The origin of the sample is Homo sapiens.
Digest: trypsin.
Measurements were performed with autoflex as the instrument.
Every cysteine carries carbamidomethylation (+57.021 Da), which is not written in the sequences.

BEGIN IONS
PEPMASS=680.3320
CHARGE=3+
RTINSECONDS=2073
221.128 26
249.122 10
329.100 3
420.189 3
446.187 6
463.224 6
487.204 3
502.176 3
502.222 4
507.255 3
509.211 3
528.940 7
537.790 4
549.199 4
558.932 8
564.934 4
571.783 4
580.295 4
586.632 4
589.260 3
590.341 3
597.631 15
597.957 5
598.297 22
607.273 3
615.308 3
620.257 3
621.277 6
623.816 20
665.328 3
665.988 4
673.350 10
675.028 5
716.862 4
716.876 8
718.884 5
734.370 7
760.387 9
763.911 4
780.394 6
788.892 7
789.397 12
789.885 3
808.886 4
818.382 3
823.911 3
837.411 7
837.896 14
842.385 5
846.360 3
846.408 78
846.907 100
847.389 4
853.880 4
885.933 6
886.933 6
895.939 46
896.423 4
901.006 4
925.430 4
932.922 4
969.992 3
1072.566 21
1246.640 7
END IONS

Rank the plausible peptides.
TFVN[Deamidated]GSSVSSPIQLHHGDR [almost certain]

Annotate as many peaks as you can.
221.13  a2
249.12  b2
446.19  b4-NH3
463.22  b4
502.22  b5-H2O
571.78  y10-NH3^2
580.30  y10^2
589.26  b6-H2O
597.63  y17^3
607.27  b6
615.31  y11-NH3^2
621.28  y5
623.82  y11^2
673.35  y12^2
716.86  y13^2
734.37  y6
760.39  y14^2
780.39  y15-NH3^2
788.89  y15^2
789.40  y15^2 iso1
837.41  y16-H2O^2
837.90  y16-NH3^2
846.41  y16^2
846.91  b16^2
886.93  y17-H2O^2
895.94  y17^2
1072.57  y9
1246.64  y11